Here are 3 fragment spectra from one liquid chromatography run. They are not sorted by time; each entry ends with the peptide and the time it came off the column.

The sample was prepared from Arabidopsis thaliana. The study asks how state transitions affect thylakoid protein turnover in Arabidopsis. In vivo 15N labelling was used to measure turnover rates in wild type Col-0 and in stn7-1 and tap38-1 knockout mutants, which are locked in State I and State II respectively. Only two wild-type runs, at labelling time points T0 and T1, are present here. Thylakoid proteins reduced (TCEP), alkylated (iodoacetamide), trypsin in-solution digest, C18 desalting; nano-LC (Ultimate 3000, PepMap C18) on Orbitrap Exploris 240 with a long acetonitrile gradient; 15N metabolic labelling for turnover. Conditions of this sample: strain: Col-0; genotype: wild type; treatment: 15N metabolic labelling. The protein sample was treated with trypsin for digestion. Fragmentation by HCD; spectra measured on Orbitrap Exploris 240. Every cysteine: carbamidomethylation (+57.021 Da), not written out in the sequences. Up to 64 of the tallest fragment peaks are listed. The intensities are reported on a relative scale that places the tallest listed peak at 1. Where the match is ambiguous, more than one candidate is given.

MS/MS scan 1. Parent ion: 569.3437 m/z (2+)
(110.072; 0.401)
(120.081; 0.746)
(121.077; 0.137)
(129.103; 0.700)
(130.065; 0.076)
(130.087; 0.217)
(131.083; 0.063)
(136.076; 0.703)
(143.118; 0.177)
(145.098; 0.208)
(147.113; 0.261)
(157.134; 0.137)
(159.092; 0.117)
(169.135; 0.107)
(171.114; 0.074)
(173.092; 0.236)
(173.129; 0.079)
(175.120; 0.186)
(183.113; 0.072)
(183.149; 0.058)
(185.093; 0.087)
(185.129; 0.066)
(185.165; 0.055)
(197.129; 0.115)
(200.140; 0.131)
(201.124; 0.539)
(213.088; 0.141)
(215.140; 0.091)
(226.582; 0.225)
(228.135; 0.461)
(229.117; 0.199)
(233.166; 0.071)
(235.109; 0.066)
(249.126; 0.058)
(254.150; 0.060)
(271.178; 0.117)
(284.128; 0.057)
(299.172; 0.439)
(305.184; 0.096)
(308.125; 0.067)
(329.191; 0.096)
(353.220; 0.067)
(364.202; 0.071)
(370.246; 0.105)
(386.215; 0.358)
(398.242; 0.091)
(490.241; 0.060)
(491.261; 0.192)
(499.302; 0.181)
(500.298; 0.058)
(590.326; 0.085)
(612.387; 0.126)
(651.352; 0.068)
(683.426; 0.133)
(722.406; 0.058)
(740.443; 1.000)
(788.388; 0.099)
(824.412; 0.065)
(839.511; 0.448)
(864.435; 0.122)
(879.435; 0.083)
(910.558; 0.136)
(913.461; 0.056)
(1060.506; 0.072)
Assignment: GGLAVGALLGPGR - near certain
Fragment assignments: 175.120 y1, 200.140 a3, 228.135 b3, 271.178 a4, 299.172 b4, 329.191 y3, 370.246 a5, 386.215 y4, 398.242 b5, 499.302 y5, 612.387 y6, 683.426 y7, 740.443 y8, 839.511 y9, 910.558 y10
Eluted at 48.4 min

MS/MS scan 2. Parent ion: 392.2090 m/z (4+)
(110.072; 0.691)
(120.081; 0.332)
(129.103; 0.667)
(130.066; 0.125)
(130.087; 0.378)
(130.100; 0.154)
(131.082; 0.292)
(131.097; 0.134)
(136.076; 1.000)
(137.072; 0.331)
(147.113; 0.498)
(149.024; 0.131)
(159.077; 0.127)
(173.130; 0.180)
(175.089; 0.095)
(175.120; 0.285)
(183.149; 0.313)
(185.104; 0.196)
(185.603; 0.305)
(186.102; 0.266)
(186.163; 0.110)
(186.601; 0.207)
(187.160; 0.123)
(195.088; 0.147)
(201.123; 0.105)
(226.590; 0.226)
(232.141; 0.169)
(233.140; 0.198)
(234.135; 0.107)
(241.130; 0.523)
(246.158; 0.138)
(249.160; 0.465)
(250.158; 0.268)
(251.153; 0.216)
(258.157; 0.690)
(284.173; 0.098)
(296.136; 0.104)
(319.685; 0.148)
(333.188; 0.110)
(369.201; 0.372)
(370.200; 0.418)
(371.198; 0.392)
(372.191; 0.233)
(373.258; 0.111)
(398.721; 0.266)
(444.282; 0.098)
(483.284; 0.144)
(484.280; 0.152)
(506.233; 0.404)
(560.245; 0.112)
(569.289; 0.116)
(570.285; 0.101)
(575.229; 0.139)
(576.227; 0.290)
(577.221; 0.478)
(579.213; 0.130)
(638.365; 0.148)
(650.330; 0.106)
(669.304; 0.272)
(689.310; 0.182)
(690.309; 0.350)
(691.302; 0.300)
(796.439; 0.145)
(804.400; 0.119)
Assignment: TGHYTPISAGHSPLK - near certain
Fragment assignments: 110.072 Imm-H, 129.103 y1-H2O, 130.087 y1-NH3, 131.082 a2, 136.076 Imm-Y, 147.113 y1, 159.077 b2, 296.136 b3, 319.685 y6(2+), 398.721 y8(2+), 444.282 y4, 560.245 b5, 638.365 y6, 796.439 y8
Eluted at 20.5 min

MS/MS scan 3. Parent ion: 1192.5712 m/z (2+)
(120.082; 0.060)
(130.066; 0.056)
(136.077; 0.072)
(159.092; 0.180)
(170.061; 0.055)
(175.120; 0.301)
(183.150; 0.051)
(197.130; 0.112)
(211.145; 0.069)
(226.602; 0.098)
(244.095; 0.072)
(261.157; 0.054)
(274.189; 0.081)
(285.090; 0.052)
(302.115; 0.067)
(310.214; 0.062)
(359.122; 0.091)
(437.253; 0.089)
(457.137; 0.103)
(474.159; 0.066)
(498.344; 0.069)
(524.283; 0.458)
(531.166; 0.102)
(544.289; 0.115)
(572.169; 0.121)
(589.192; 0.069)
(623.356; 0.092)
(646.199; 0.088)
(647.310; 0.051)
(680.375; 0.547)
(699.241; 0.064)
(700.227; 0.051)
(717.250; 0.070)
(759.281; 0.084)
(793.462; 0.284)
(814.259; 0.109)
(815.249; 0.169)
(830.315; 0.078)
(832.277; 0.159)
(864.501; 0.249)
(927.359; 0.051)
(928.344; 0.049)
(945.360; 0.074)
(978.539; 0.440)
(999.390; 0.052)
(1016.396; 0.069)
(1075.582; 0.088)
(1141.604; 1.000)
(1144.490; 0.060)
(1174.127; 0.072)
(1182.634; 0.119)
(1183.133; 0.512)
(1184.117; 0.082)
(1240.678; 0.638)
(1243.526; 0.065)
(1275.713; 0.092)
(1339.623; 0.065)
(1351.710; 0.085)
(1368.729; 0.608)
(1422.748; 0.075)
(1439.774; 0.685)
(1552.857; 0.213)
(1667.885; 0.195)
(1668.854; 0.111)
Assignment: WDGDDQDLAQVYNALGVSYVR - near certain
Fragment assignments: 136.077 Imm-Y, 159.092 Imm-W, 175.120 y1, 244.095 int(DQ), 274.189 y2, 302.115 b2, 359.122 int(DDQ), 437.253 y3, 474.159 b4, 524.283 y4, 589.192 b5, 623.356 y5, 680.375 y6, 699.241 b6-H2O, 700.227 b6-NH3, 717.250 b6, 793.462 y7, 814.259 b7-H2O, 815.249 b7-NH3, 832.277 b7, 864.501 y8, 927.359 b8-H2O, 928.344 b8-NH3, 945.360 b8, 978.539 y9, 1016.396 b9, 1141.604 y10, 1240.678 y11, 1243.526 b11, 1351.710 y12-NH3, 1368.729 y12, 1422.748 y13-NH3, 1439.774 y13, 1552.857 y14, 1667.885 y15
Eluted at 78.1 min